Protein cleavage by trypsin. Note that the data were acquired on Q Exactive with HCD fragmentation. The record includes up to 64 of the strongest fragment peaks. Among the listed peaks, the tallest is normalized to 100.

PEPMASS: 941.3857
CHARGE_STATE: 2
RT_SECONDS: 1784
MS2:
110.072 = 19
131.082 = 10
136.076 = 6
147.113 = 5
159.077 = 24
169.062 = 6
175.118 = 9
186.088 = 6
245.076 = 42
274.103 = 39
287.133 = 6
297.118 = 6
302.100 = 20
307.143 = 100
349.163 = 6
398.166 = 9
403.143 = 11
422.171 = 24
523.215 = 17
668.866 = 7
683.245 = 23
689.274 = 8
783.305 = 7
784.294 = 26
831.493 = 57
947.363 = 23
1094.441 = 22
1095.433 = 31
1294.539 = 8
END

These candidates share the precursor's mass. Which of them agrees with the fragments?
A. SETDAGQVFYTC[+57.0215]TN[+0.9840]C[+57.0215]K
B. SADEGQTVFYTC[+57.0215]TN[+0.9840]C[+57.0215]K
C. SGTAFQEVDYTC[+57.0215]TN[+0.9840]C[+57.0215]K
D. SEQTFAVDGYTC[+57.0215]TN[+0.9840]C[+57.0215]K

Answer: B
Ion matches (b and y): 9 for A, 13 for B, 8 for C and 7 for D.

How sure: 99%
Assignments:
| m/z | ion |
|---|---|
| 307.143 | y(2)+ |
| 245.076 | internal-DE |
| 274.103 | b(3)+ |
| 784.294 | y(6)+ |
| 422.171 | y(3)+ |
| 159.077 | b(2)+ |
| 947.363 | y(7)+ |
| 683.245 | y(5)+ |
| 1094.441 | y(8)+ |
| 302.100 | internal-DEG |
| 523.215 | y(4)+ |
| 403.143 | b(4)+ |
| 131.082 | a(2)+ |
| 689.274 | b(7)+ |
| 1294.539 | y(10)+ |
| 186.088 | internal-GQ |
| 287.133 | internal-GQT |
| 136.076 | imm. Y |
| 147.113 | y(1)+ |